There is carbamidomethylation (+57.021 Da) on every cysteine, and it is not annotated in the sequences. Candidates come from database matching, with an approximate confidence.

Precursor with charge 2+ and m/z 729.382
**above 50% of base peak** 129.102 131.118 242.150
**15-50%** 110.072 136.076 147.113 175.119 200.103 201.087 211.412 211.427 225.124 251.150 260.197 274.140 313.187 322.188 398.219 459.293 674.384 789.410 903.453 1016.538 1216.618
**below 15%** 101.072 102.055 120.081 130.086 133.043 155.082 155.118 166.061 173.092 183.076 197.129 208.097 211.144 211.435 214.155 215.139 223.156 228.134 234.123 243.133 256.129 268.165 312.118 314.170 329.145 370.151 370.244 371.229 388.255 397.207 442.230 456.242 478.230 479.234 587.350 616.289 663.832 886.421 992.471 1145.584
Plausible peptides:
* LQAELNDSQAQLK (firm)
PTMs: none
Molecular formula: C61H104N18O23
Calculated monoisotopic mass: 1456.7522 Da
Share of listed intensity explained: 57%
Backbone bonds with an ion: 11 of 12
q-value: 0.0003
What each peak is: y1 +K = 147.113 | y2 +L = 260.197 | y3 +Q = 388.255 | y4 +A = 459.293 | y5 +Q = 587.350 | y6 +S = 674.384 | y7 +D = 789.410 | y8 +N = 903.453 | y9 +L = 1016.538 | y10 +E = 1145.584 | y11 +A = 1216.618 | b2 +LQ = 242.150 | b3 +A = 313.187 | b4 +E = 442.230 | y1-H2O = 129.102 | y1-NH3 = 130.086 | y3-H2O = 370.244 | y3-NH3 = 371.229 | y8-NH3 = 886.421 | y12-H2O 2+ = 663.832 | b2-NH3 = 225.124 | a2 = 214.155 | AE-CO internal = 173.092 | AE-H2O internal = 183.076 | QA internal = 200.103 | AE internal = 201.087 | EL-CO internal = 215.139 | LN internal = 228.134 | EL internal = 243.133 | AEL internal = 314.170 | QAE internal = 329.145 | imm Q = 101.072 | imm E = 102.055

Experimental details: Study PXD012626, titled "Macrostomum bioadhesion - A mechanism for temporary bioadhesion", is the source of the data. Sample source (organism): Macrostomum lignano. The peptides result from digestion with trypsin. Instrument = Q Exactive; fragmentation = HCD.